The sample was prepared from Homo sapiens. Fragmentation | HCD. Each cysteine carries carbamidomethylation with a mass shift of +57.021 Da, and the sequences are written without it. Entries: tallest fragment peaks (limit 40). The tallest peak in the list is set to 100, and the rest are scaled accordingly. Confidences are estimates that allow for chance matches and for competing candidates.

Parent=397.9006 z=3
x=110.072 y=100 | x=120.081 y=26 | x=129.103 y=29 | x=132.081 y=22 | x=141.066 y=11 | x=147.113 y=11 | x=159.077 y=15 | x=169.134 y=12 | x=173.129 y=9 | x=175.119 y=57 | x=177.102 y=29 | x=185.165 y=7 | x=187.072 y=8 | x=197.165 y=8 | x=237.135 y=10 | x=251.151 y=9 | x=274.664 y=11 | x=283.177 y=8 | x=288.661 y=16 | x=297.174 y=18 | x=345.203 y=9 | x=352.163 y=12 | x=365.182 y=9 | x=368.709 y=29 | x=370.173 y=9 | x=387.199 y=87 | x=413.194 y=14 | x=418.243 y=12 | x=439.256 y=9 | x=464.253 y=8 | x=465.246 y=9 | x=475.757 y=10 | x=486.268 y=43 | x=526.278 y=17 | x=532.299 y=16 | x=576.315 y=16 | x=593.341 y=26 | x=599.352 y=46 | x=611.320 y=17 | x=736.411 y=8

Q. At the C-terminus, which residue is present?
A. R, arginine.

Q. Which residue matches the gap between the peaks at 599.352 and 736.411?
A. A gap of 137.059 fits histidine (H), residue mass 137.059.

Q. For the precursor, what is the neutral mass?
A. Using (m/z − 1.00728) × 3, the mass is 1190.680 Da.

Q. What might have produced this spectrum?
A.
- KIDVHLVPDR: 99%

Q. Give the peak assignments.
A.
| m/z | ion |
|---|---|
| 175.119 | y(1) +R |
| 387.199 | y(3) +PD |
| 486.268 | y(4) +V |
| 599.352 | y(5) +L |
| 736.411 | y(6) +H |
| 368.709 | y(6)++ |
| 418.243 | y(7)++ +V |
| 475.757 | y(8)++ +D |
| 532.299 | y(9)++ +I |
| 593.341 | b(5) |
| 297.174 | b(5)++ |
| 370.173 | y(3)-NH3 |
| 439.256 | b(4)-NH3 |
| 576.315 | b(5)-NH3 |
| 288.661 | b(5)-NH3++ |
| 345.203 | b(6)-NH3++ |
| 237.135 | VH internal |
| 251.151 | HL internal |
| 352.163 | DVH internal |
| 465.246 | IDVH internal |
| 110.072 | H immonium |

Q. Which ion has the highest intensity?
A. For m/z 110.072, the assignment is H immonium: the immonium ion of histidine.

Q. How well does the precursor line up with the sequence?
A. The mass error is +2.4 ppm, as the calculated m/z is 397.8997.

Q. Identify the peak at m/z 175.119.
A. You are looking at y(1) at m/z 175.119, which corresponds to the last residue (R), charge 1+.

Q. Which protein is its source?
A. Complement factor H (CFH, P08603), residues 573 to 582.